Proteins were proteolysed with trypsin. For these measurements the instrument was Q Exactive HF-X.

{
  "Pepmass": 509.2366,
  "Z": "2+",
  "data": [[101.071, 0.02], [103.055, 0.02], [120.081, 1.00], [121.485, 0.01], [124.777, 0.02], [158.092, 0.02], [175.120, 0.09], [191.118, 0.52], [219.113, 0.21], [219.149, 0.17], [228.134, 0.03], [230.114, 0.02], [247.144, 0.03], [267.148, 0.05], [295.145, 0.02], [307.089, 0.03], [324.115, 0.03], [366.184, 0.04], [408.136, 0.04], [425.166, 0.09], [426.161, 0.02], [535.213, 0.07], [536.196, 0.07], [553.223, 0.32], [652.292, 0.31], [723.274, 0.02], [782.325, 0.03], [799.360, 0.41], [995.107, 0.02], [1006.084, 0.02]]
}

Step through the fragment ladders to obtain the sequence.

Precursor m/z 509.2366, charge 2+, neutral mass 1016.459 Da.

Reading the y ions from the C-terminus, with water plus a proton (19.018) as the start:
y1 175.120: +156.102 = R
y2 324.115: +148.995 = C(+45.99)
y3 425.166: +101.051 = T
y4 553.223: +128.057 = Q
y5 652.292: +99.069 = V
y6 799.360: +147.068 = F
Beyond the last y ion, up to the whole peptide (MH+): 218.11 = a gap that fits A + F (order open)

b ladder as read from the N-terminus, with a proton (1.007) as the base:
b2 219.113: +218.106 = a gap that fits A + F (order open)
b3 366.184: +147.071 = F

What the steps support is (218.106 Da)FVQTC[Methylthio]R; they leave the rest open.

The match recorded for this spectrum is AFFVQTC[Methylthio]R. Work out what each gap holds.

218.106 Da is AF, whose residues add up to 218.106.
Peptide mass: 1016.457 Da (calculated).

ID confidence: 99%
Assigned peaks:
175.12  y1+
324.12  y2+
425.17  y3+
553.22  y4+
652.29  y5+
799.36  y6+
219.11  b2+
366.18  b3+
158.09  y1-NH3+
307.09  y2-NH3+
408.14  y3-NH3+
535.21  y4-H2O+
536.20  y4-NH3+
782.33  y6-NH3+
191.12  a2+
219.15  internal FV-CO
228.13  internal VQ
230.11  internal QT
247.14  internal FV
267.15  internal FF-CO
295.15  internal FF
101.07  Q immonium
120.08  F immonium